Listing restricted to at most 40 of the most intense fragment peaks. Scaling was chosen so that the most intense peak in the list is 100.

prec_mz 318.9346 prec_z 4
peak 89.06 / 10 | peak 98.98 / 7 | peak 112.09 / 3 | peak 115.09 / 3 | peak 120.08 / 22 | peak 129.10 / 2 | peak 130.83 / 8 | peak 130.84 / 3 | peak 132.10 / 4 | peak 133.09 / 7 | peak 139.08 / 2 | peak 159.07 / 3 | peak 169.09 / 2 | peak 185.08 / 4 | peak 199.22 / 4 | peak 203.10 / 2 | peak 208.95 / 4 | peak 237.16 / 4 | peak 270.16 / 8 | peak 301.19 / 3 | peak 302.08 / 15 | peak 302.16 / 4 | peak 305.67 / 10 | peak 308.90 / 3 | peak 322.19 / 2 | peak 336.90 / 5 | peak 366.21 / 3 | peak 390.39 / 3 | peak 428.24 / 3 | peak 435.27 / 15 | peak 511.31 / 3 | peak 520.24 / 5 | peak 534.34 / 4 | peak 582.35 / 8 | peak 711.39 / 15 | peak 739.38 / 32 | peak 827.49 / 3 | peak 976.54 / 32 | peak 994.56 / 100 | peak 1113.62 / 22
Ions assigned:
- 112.09: imm(R-NH3)
- 120.08: imm(F)
- 132.10: y1
- 270.16: b4 2+
- 305.67: b5 2+
- 435.27: y3
- 534.34: y4
- 711.39: a6
- 739.38: b6
- 976.54: b8-H2O
- 994.56: b8
What it could be:
1. RPREAEVRFL, firm
Mods: none
Monoisotopic mass: 1271.7099 Da
Precursor error: -0.4 ppm
Intensity explained: 62%
Bonds covered: 6 of 9
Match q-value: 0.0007
From protein: Protein OS-9 (OS9, Q13438)
Position in protein: 186-195
Organism: Homo sapiens
Neutral mass: 1271.709 Da

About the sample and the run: The sample material stems from Homo sapiens. Sample details: material: lung tumor tissue; clinical group: non-small cell lung carcinoma; extract: MHC class I immunoprecipitation (W6/32), eluted peptides. Protease treatment was omitted before the peptides were measured. Source instrument: orbitrap.